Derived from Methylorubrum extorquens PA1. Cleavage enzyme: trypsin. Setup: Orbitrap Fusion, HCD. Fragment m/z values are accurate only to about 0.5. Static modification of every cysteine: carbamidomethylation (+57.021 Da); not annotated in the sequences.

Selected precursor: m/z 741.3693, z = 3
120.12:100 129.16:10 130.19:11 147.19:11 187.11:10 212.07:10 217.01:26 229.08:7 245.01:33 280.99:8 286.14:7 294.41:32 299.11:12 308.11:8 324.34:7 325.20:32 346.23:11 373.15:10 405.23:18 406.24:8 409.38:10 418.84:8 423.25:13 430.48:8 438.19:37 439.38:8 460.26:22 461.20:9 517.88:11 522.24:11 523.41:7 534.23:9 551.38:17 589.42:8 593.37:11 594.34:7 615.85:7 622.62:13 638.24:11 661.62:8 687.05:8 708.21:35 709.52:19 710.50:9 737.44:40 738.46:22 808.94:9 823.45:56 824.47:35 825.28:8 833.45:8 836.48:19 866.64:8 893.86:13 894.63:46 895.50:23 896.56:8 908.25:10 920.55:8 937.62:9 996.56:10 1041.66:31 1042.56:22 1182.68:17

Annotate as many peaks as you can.
147.19 = y1 | 294.41 = y2 | 423.25 = y3 | 522.24 = y4 | 593.37 = y5 | 708.21 = y6 | 823.45 = y7 | 894.63 = y8 | 1041.66 = y9 | 212.07 = b2 | 325.20 = b3 | 438.19 = b4 | 551.38 = b5 | 622.62 = b6 | 737.44 = b7 | 937.62 = b9 | 129.16 = y1-H2O | 130.19 = y1-NH3 | 405.23 = y3-H2O | 308.11 = b3-NH3 | 920.55 = b9-NH3 | 517.88 = b10-H2O++ | 709.52 = a7 | 836.48 = b8 or y15++ | 120.12 = immonium F | 439.38 = b4 iso1 | 738.46 = b7 iso1 | 824.47 = y7 iso1 | 895.50 = y8 iso1 | 1042.56 = y9 iso1

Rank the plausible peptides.
NPLIIADVTDEFADDAVEFK (0.99)

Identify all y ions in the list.
y1, y2, y3, y4, y5, y6, y7, y8 and y9.

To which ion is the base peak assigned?
m/z 120.12 is assigned as immonium F, that is, the immonium ion of phenylalanine.

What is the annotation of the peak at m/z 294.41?
The ion y2 accounts for m/z 294.41: the last 2 residues (FK), charge 1+.

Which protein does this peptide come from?
Aspartate--tRNA(Asp/Asn) ligase (aspS, B7KN33), residues 295 to 314.